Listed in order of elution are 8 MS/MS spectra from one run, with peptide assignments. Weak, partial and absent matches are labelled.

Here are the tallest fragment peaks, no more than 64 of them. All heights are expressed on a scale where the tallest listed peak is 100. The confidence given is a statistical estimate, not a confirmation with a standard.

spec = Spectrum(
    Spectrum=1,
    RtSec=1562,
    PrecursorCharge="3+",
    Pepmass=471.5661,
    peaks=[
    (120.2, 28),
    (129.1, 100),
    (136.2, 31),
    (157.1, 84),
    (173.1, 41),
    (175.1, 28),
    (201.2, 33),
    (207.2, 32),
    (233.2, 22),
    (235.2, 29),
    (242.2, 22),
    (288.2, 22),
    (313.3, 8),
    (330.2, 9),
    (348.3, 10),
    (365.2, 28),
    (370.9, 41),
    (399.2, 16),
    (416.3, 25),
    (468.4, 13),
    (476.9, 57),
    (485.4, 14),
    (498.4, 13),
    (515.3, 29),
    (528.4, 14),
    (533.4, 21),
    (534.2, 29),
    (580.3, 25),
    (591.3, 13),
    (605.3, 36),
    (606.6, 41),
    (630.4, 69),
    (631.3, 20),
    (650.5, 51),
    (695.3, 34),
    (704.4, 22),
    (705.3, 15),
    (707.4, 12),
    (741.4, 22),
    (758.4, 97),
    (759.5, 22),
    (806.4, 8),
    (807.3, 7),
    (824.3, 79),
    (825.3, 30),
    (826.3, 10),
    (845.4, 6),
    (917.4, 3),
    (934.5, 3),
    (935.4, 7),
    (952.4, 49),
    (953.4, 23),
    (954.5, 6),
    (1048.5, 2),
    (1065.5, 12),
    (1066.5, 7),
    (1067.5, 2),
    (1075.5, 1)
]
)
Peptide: LSFLKEDSQSCR
Chance of being right: 90%
Matched peaks: {"157.1": "y_1-H2O", "824.3": "y_7", "476.9": "y_8^2+", "650.5": "y_11^2+", "952.4": "y_8", "606.6": "y_10^2+", "173.1": "a_2", "695.3": "y_6", "201.2": "b_2", "825.3": "y_7 M+1", "365.2": "y_3", "175.1": "y_1", "120.2": "imm(F)", "580.3": "y_5", "953.4": "y_8 M+1", "533.4": "y_9^2+", "1065.5": "y_9", "348.3": "b_3 or y_6^2+", "330.2": "b_3-H2O", "806.4": "y_7-H2O", "935.4": "y_8-NH3", "1066.5": "y_9 M+1", "934.5": "y_8-H2O", "1048.5": "b_9"}

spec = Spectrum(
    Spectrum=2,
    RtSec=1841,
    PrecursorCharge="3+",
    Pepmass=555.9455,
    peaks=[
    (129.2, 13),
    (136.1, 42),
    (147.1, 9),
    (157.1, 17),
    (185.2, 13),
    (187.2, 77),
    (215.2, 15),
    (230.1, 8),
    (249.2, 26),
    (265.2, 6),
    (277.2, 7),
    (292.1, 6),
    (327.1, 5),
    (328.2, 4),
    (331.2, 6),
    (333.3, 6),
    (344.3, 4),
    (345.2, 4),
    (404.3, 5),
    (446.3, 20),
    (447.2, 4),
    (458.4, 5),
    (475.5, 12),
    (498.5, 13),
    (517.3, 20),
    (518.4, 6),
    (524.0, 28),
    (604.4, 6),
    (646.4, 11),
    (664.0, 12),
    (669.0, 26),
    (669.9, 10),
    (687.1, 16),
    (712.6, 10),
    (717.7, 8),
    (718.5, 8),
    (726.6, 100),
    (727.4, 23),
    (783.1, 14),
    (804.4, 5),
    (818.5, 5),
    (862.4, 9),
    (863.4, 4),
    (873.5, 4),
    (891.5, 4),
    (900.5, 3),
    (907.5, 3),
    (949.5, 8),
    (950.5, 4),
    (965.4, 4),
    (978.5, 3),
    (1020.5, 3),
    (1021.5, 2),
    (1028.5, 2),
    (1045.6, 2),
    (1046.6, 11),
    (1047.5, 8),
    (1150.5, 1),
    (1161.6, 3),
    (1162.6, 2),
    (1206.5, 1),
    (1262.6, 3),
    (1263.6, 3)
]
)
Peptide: AIFKGSPCSEEAGTLR
Chance of being right: 90%
Matched peaks: {"517.3": "y_5 or b_5", "446.3": "y_4", "157.1": "a_2 or y_1-H2O", "185.2": "b_2", "646.4": "y_6", "862.4": "y_8", "604.4": "b_6", "804.4": "b_8", "447.2": "y_4 M+1", "965.4": "y_9", "891.5": "b_9", "863.4": "y_8 M+1", "873.5": "b_9-H2O", "1020.5": "b_10", "1021.5": "b_10 M+1", "1206.5": "y_12"}

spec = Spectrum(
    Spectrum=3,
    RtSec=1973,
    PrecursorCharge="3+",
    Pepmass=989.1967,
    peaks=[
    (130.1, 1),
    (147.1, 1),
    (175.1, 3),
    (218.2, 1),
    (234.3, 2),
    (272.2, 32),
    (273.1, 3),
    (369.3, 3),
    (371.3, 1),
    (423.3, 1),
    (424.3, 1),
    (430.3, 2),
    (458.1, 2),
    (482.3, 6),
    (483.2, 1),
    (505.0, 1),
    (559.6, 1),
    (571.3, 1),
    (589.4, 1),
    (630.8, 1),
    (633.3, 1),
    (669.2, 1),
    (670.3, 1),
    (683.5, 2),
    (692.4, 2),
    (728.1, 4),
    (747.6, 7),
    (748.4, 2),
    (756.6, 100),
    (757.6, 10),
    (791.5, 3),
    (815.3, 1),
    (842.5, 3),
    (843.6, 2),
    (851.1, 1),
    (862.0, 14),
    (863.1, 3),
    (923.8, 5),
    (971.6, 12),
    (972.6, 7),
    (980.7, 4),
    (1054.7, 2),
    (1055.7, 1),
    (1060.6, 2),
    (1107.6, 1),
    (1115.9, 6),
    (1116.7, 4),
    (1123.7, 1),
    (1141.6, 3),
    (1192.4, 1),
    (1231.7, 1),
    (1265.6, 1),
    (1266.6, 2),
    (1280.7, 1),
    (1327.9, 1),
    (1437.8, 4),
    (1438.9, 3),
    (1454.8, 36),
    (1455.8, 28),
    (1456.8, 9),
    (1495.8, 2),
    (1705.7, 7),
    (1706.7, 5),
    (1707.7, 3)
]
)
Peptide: none found

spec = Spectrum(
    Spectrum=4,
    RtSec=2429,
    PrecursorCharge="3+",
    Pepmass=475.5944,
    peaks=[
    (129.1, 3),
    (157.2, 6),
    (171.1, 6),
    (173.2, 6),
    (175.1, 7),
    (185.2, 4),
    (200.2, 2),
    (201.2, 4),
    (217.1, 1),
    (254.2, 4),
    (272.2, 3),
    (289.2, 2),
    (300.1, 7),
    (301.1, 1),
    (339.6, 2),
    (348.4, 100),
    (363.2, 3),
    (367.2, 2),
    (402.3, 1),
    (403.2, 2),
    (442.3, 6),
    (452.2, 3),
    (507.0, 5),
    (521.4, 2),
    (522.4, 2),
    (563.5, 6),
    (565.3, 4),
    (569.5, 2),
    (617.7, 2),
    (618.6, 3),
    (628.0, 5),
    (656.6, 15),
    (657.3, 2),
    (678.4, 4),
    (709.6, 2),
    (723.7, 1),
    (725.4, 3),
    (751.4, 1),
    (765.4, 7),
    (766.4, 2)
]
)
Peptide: LGELCVDPRPAVR
Chance of being right: 90%
Matched peaks: {"348.4": "y_6^2+", "656.6": "y_12^2+", "175.1": "y_1", "300.1": "b_3", "171.1": "b_2", "157.2": "y_1-H2O", "442.3": "y_4", "173.2": "y_3^2+", "563.5": "y_10^2+", "628.0": "y_11^2+", "507.0": "y_9^2+", "272.2": "a_3"}

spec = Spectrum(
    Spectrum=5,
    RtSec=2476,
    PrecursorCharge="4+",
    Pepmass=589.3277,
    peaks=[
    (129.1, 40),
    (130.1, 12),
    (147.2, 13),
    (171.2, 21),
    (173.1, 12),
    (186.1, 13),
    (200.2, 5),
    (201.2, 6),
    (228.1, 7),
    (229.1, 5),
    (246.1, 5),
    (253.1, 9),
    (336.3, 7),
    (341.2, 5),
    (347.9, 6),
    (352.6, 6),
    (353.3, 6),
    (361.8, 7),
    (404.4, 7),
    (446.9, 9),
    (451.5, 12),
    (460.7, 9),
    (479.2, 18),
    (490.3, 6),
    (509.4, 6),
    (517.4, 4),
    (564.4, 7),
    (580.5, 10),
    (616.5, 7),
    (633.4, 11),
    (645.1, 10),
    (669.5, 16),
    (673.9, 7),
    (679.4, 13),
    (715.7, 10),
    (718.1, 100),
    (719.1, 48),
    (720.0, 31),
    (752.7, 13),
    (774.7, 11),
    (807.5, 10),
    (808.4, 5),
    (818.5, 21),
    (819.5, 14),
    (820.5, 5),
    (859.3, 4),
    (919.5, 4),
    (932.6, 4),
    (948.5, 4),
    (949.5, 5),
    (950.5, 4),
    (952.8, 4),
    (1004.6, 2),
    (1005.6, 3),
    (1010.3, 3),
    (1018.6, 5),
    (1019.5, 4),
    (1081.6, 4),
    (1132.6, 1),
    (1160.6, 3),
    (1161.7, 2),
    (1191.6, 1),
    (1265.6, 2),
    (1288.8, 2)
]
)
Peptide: none found

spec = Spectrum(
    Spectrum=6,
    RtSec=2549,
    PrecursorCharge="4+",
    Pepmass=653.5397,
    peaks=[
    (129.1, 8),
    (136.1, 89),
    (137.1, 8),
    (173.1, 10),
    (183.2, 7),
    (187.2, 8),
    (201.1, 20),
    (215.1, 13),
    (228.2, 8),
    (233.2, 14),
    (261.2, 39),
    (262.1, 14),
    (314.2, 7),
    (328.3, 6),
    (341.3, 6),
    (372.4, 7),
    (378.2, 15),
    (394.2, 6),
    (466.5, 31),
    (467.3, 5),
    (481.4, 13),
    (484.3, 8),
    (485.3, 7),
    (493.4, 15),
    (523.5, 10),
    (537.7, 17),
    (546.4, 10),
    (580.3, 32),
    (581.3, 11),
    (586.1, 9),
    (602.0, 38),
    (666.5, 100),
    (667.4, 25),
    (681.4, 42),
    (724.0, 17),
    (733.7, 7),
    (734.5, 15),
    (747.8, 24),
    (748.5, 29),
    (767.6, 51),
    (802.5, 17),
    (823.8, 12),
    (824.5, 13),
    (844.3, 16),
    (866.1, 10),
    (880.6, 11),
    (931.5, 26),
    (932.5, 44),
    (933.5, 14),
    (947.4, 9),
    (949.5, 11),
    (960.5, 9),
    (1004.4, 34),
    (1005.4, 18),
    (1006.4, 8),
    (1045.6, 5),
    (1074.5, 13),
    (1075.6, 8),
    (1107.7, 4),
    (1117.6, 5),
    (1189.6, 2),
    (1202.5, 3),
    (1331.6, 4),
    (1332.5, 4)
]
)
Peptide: INNHEHTDIQEYIGCYTSDSSGK
Chance of being right: 90%
Matched peaks: {"666.5": "b_11^2+", "136.1": "imm(Y)", "681.4": "y_7", "602.0": "b_10^2+", "1004.4": "y_10", "580.3": "y_6", "747.8": "b_12^2+", "1005.4": "y_10 M+1", "537.7": "b_9^2+", "844.3": "y_8", "493.4": "y_5", "378.2": "y_4", "1074.5": "b_9", "481.4": "b_8^2+", "581.3": "y_6 M+1", "947.4": "y_9", "187.2": "y_2-NH3", "129.1": "y_1-H2O", "1075.6": "b_9 M+1", "228.2": "b_2", "314.2": "a_3", "341.3": "y_7^2+", "1331.6": "b_11", "1202.5": "b_10"}

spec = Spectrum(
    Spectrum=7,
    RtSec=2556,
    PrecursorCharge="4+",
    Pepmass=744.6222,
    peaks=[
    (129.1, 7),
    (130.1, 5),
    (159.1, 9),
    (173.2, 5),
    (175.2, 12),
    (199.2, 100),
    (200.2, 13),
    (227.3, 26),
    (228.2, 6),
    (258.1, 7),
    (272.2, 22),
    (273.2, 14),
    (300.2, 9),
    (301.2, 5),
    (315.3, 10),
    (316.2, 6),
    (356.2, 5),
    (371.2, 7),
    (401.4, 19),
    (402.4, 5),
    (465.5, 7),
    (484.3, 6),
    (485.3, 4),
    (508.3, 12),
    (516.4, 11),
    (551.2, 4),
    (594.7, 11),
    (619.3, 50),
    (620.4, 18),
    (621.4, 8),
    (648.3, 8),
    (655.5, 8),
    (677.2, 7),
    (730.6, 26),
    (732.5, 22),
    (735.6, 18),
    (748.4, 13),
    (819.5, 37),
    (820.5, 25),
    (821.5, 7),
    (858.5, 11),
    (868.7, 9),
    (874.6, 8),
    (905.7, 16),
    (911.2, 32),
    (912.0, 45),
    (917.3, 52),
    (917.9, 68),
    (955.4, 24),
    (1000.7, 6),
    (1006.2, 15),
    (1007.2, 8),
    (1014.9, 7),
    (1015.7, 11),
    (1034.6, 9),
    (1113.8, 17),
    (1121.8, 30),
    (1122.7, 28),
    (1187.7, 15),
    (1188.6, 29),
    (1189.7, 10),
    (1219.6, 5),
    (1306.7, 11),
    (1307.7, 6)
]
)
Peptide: LIEQIHPSKDENQHSNASQSLCDIIR
Chance of being right: 90%
Matched peaks: {"199.2": "a_2", "917.3": "y_24^3+", "619.3": "y_5", "819.5": "y_7", "1121.8": "y_20^2+", "227.3": "b_2", "820.5": "y_7 M+1", "732.5": "y_6", "401.4": "y_3", "620.4": "y_5 M+1", "1113.8": "b_20-H2O^2+", "1006.2": "b_18-H2O^2+", "748.4": "y_20^3+", "175.2": "y_1", "1306.7": "y_12", "516.4": "y_4", "1034.6": "y_9", "648.3": "b_17^3+", "484.3": "b_4", "1307.7": "y_12 M+1", "356.2": "b_3", "1219.6": "y_11", "402.4": "y_3 M+1"}

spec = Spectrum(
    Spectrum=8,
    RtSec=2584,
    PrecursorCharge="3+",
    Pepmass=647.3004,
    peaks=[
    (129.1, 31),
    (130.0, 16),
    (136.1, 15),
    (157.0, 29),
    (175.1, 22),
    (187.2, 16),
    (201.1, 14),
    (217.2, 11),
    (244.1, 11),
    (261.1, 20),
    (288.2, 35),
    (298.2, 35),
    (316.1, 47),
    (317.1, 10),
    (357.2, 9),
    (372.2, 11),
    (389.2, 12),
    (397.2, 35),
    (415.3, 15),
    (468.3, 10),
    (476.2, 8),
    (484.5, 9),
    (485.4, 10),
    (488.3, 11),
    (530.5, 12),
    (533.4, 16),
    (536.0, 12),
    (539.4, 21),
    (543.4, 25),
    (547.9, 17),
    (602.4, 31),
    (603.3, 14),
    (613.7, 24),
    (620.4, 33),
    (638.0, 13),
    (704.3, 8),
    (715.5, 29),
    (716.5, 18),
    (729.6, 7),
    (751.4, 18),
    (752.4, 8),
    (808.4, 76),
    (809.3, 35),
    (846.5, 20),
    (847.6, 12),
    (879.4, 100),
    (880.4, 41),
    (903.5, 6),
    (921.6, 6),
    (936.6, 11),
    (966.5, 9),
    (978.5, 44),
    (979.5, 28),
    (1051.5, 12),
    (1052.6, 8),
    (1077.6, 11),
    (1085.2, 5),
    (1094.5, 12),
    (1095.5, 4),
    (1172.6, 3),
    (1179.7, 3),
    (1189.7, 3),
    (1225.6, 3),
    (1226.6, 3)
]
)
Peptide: no reliable match

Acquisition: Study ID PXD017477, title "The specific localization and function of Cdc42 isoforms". The sample material stems from Homo sapiens. Sample conditions: strain: HEK; material: cell lysate; extract: GFP-Trap immunoprecipitation, on-bead trypsin/LysC digest; time: 2 days after transfection. The digest was prepared with trypsin. These are HCD spectra acquired on Orbitrap Fusion. MS2 resolution: low (0.5 m/z tolerance).